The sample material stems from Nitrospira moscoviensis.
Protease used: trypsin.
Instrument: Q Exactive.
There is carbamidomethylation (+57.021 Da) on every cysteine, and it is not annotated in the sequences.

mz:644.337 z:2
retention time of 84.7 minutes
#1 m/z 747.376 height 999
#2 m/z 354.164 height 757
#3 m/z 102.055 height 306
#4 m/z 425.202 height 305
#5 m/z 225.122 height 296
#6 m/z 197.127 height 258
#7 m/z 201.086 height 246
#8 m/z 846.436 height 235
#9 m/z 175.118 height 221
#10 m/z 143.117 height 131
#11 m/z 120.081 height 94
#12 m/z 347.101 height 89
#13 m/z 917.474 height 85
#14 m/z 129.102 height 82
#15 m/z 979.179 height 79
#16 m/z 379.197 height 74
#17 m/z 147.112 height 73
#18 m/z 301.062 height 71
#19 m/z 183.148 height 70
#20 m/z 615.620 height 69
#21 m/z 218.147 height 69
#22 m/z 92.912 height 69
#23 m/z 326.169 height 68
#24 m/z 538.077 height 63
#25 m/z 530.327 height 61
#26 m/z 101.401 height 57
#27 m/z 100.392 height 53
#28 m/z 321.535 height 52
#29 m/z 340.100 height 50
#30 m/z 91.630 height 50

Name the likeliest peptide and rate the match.
1. QLEAVGCELIR (high)

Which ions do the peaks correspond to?
y1 = 175.12 | y4 = 530.33 | y6 = 747.38 | y7 = 846.44 | y8 = 917.47 | b2-NH3 = 225.12 | b3-NH3 = 354.16 | b4-NH3 = 425.20 | internal EA = 201.09 | internal GCE = 347.10 | Imm-E = 102.06

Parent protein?
4-hydroxy-3-methylbut-2-en-1-yl diphosphate synthase (flavodoxin) (ispG, A0A0K2G879), residues 46 to 56.

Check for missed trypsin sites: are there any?
The peptide contains none.

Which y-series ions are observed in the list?
y1, y4, y6, y7 and y8.